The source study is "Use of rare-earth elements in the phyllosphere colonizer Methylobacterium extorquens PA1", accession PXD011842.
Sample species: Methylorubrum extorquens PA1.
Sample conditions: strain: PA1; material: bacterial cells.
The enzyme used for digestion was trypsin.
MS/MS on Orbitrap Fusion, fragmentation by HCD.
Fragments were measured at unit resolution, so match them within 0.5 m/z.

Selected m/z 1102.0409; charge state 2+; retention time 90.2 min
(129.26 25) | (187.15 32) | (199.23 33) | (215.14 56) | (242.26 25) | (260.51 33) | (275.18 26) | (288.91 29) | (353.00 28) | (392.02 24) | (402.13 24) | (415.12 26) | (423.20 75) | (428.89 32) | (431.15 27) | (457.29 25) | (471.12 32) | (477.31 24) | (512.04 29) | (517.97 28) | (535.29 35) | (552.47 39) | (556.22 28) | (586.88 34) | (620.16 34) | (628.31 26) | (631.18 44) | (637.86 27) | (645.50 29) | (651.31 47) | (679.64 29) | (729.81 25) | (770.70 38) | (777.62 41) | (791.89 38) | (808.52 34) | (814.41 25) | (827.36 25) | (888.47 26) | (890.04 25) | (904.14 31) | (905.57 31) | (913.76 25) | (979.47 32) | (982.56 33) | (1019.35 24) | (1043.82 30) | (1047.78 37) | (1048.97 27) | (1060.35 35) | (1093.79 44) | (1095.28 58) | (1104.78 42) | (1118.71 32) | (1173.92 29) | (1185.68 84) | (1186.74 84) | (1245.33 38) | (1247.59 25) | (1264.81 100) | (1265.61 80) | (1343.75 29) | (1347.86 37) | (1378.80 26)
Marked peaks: y1-H2O = 129.26, a2 = 187.15, b2 = 215.14, y2-H2O = 242.26, y2 = 260.51, y4 = 552.47, b7-H2O = 645.50, b8-H2O = 808.52, y9 = 1047.78, y9 isotope = 1048.97, y10 = 1104.78, y11 = 1264.81
Candidate sequences:
* TLSSC[Carbamidomethyl]GGYIC[Carbamidomethyl]GPSVLVEYLK (0.90)
PTMs: carbamidomethylation on C5 and carbamidomethylation on C10; Molecular formula: C97H155N23O31S2; Monoisotopic mass: 2202.0701 Da; Error: -1.3 ppm; Cleavages seen: 6 of 19; Organism: Methylorubrum extorquens; Order not shown by the fragments: T1-L2, S3-I9, P12-V16, E17-Y18, L19-K20